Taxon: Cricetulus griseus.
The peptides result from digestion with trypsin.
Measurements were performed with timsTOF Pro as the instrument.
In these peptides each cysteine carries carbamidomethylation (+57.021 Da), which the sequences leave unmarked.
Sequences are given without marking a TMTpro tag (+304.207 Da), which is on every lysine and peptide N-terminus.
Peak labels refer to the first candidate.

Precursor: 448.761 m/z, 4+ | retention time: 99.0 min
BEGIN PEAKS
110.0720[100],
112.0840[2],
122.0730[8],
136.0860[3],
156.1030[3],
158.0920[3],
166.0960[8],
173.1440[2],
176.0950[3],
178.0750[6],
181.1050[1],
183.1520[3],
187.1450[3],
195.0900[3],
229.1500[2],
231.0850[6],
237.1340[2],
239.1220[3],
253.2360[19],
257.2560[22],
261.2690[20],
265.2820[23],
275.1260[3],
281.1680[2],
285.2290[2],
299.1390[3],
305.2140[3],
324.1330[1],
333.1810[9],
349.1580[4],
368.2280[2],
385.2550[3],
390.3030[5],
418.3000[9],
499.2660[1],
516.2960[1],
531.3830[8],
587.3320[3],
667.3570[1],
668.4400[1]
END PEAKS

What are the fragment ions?
110.0720 immonium H; 158.0920 y1-17; 305.2140 whole tag; 368.2280 y3-17; 385.2550 y3; 390.3030 a1; 418.3000 b1; 499.2660 y4-17; 516.2960 y4; 531.3830 b2; 587.3320 y5; 668.4400 b3

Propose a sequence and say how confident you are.
LLHTLEGHAMPIR (confident, 99%)

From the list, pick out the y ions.
y3, y4 and y5.

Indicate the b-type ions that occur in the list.
b1, b2 and b3.